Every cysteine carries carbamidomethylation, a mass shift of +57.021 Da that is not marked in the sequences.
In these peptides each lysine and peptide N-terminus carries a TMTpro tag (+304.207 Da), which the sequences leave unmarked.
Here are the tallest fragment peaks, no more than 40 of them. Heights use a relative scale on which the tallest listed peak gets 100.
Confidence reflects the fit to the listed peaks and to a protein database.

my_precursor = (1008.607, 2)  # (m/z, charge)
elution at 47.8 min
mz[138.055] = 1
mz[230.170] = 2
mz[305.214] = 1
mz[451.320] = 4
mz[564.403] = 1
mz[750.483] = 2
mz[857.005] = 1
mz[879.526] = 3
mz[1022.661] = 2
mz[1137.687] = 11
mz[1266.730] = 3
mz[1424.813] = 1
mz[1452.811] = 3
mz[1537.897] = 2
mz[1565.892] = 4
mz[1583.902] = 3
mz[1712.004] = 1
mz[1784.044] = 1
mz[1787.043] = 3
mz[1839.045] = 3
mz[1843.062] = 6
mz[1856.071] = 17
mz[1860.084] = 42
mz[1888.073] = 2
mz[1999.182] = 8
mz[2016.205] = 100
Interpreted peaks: {"451.320": "y1", "564.403": "y2", "750.483": "y3", "879.526": "y4", "1022.661": "b3", "1137.687": "b4", "1266.730": "b5", "1452.811": "b6", "1565.892": "b7", "1537.897": "y7-18", "1424.813": "a6", "2016.205": "precursor", "305.214": "intact tag"}
Possible peptides:
1) RKEDEWIK: near certain, 99%
Modified residues: only the fixed ones
Molecular formula: C73[13C]21H153N17[15N]6O24
Matched intensity: 61%
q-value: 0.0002
From protein: Ubiquitin carboxyl-terminal hydrolase (Usp14, Q5U2N2)
Residues: 441-448
Observed mass: 2015.199 Da

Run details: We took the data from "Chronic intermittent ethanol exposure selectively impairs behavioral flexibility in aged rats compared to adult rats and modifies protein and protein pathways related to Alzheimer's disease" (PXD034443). This sample is of Rattus norvegicus origin. Experimental condition: material: hippocampus; time: young adult (8 weeks old at start); tmt mix: ethanol gavage and water gavage rats; fraction: 6. Protease: trypsin. The spectra were recorded on Q Exactive HF.